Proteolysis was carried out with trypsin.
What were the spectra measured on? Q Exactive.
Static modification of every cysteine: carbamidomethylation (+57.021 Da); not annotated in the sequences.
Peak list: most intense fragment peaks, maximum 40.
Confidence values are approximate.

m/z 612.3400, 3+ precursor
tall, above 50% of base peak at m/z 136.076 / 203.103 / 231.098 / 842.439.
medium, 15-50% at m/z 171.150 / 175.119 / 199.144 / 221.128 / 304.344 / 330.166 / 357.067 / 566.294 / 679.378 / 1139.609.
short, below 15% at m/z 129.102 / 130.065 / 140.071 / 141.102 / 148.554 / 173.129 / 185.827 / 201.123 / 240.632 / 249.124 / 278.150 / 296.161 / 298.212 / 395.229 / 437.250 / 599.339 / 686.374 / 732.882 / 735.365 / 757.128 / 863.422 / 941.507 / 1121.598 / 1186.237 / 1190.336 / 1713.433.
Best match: TEVVVAPPTVYLEYVR
Estimated confidence: almost certain
Other possibilities: nothing close
Theoretical neutral mass: 1833.9877 Da | Bonds covered: 10 of 15 | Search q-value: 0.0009 | Precursor neutral mass: 1833.998 Da | Residues the ladder does not order: T1-E2, V4-A6, P8-T9, Y14-V15
What each peak is:
imm Y: 136.076
internal VV-CO: 171.150
internal TV-CO: 173.129
y1: 175.119
internal VV: 199.144
internal TV: 201.123
a2: 203.103
b2: 231.098
internal PPT-H2O: 278.150
internal PPT: 296.161
internal VVV: 298.212
b3: 330.166
internal PPTV: 395.229
y3: 437.250
y4: 566.294
b6: 599.339
y5: 679.378
y6: 842.439
y7: 941.507
y9-H2O: 1121.598
y9: 1139.609